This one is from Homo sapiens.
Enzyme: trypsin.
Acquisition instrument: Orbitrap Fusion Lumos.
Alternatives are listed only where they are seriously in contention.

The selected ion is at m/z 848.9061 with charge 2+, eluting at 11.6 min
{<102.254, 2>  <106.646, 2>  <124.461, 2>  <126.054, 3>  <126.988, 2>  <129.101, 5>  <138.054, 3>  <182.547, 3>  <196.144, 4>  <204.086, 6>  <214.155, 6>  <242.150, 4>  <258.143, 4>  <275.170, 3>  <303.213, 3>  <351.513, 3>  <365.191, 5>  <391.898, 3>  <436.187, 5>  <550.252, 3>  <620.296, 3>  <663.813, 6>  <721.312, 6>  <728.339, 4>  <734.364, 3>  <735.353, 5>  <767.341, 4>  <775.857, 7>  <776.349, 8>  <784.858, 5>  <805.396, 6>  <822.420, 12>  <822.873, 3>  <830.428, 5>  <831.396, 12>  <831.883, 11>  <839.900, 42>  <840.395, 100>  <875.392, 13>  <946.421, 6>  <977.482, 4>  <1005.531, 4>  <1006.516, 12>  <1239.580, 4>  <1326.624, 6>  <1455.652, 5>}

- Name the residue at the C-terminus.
  K, lysine.

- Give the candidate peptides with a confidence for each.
  QLESHRAPGPSTC(cam)Q(deam)K, probability 90%

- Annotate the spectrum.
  {"129.101": "y1-H2O", "214.155": "a2", "242.150": "b2", "258.143": "y2-H2O", "436.187": "y3", "620.296": "y11++", "663.813": "y12++", "721.312": "y6", "728.339": "y13++", "734.364": "b6-NH3", "767.341": "b14-NH3++", "775.857": "b14++", "776.349": "y14-NH3++", "805.396": "b7-NH3", "822.420": "b7", "839.900": "p-H2O++", "840.395": "p-NH3++", "875.392": "y8", "946.421": "y9", "1239.580": "y11", "1326.624": "y12", "1455.652": "y13"}

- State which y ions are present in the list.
  y3, y6, y8, y9, y11, y12 and y13.

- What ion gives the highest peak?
  m/z 840.395, ion p-NH3++, the whole peptide after loss of ammonia.

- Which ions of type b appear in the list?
  b2, b7 and b14.

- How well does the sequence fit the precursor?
  Theoretical m/z 848.9072; mass error -1.3 ppm.